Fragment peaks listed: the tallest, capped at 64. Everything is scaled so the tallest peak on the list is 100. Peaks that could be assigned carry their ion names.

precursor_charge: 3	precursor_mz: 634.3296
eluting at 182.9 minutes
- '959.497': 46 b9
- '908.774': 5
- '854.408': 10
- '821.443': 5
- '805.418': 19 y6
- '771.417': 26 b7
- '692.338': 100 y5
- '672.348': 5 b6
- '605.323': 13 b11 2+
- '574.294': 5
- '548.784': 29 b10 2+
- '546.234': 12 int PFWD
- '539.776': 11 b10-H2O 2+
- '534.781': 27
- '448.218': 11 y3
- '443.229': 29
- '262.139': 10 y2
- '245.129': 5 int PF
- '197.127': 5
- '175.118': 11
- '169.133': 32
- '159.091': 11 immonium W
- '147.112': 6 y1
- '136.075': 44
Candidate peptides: {"GVMRDIVTSHLPFWDK": "confident, 99%"}
Molecular formula: C87H133N23O23S
Share of listed intensity explained: 64%
Bond coverage: 8 of 15
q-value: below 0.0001
Source protein: S-ureidoglycine aminohydrolase (allE, Q88H35)
Measured neutral mass: 1899.967 Da
Residues the ladder does not order: G1-I6, T8-S9, P12-F13

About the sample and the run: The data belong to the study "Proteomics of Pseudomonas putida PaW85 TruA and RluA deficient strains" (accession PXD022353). Sampled organism(s): Pseudomonas putida KT2440. Cleavage enzyme: trypsin. Mass spectrometer used: LTQ Orbitrap XL.